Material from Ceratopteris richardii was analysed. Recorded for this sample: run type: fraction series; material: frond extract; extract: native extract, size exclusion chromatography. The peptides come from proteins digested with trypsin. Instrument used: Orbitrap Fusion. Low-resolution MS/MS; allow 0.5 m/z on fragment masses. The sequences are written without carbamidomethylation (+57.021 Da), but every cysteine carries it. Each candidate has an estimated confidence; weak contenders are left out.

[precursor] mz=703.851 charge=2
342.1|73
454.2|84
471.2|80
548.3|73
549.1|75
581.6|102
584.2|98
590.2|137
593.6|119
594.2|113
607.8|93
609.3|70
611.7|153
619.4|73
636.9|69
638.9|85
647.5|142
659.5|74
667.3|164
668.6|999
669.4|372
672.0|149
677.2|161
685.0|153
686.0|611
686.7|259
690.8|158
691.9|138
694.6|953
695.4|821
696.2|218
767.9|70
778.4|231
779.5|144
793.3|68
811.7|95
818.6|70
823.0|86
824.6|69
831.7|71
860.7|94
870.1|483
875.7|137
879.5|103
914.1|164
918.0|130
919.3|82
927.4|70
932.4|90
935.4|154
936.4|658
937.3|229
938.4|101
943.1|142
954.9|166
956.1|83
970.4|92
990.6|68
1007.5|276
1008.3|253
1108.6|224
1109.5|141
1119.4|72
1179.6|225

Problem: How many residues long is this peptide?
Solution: A total of 13 residues.

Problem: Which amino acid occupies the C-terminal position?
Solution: Arginine (R).

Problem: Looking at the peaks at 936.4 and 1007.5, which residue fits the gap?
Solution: The match is alanine (A): gap 71.1, residue mass 71.0.

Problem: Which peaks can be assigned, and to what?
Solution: {"454.2": "b5-NH3", "471.2": "b5", "548.3": "y4", "647.5": "y12++", "694.6": "p-H2O++", "778.4": "y6", "779.5": "y6 isotope", "879.5": "y7", "936.4": "y8", "937.3": "y8 isotope", "970.4": "b10-H2O", "990.6": "y9-NH3", "1007.5": "y9", "1108.6": "y10", "1109.5": "y10 isotope", "1119.4": "b11", "1179.6": "y11"}

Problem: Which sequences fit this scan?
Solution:
1. LNATAGTTEEMLR 99%

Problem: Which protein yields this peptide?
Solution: Ribulose bisphosphate carboxylase large chain (rbcL, A0A097A054), residues 240 to 252 (not unique: other genes encoding it, 2).

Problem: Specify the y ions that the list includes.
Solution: y4, y6, y7, y8, y9, y10, y11 and y12.

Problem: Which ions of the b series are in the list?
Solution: b5 and b11.